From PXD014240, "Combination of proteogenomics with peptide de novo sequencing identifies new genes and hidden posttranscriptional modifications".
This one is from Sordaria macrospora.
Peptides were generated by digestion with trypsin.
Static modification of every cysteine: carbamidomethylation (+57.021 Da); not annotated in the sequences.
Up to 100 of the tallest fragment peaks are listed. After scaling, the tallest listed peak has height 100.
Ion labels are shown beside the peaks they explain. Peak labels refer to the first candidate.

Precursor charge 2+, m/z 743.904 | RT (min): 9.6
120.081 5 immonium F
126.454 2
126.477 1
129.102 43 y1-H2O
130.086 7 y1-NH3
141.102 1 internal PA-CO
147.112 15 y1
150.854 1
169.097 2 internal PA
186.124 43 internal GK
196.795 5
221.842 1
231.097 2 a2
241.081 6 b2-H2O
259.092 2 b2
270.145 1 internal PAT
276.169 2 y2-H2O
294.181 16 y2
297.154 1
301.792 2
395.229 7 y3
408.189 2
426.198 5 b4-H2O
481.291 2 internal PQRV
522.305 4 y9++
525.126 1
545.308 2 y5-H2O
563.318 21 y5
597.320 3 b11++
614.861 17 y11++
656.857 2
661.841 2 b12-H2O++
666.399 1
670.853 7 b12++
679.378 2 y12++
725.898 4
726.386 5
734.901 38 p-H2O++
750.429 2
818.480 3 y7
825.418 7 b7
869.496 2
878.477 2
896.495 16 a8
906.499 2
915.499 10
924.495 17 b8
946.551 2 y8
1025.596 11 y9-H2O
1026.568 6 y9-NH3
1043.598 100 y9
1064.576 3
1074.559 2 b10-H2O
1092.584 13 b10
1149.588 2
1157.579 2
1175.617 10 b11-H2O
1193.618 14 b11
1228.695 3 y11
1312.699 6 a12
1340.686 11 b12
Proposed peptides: {"EEGKPQRVPATFK": "99%"}
Mods: none; Elemental formula: C66H107N19O20; Share of listed intensity explained: 90%; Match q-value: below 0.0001; Order taken from the database: G3-K4, P9-A10